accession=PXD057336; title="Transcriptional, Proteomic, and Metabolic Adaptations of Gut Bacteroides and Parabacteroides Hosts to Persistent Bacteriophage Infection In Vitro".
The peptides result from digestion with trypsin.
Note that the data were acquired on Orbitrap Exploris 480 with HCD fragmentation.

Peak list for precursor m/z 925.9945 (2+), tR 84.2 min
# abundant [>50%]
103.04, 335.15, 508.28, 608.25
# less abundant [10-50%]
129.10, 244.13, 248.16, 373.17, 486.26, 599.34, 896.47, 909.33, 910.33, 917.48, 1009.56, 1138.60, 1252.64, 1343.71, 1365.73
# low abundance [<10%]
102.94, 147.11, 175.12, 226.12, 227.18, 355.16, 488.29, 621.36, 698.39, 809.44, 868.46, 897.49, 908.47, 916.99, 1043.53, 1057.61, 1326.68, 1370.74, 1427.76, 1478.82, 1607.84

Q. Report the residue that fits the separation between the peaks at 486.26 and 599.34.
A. They sit 113.08 apart, and that matches leucine or isoleucine (L/I) (residue mass 113.08).

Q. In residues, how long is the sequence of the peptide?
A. 16 residues.

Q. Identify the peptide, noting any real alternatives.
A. DKEILNELSSTLPYTK (firm, 99%)

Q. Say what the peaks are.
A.
147.11,y1
248.16,y2
508.28,y4
621.36,y5
809.44,y7
896.47,y8
1009.56,y9
1138.60,y10
1252.64,y11
1365.73,y12
1478.82,y13
1607.84,y14
868.46,y15(2+)
244.13,b2
373.17,b3
486.26,b4
599.34,b5
1343.71,b12
129.10,y1-H2O
226.12,b2-H2O
355.16,b3-H2O
1326.68,b12-NH3
916.99,precursor-H2O(2+)
917.48,precursor-NH3(2+)
227.18,internal IL

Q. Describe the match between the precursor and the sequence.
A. Using the theoretical m/z of 925.9909, one obtains an error of +3.9 ppm.

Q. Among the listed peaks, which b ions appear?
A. b2, b3, b4, b5 and b12.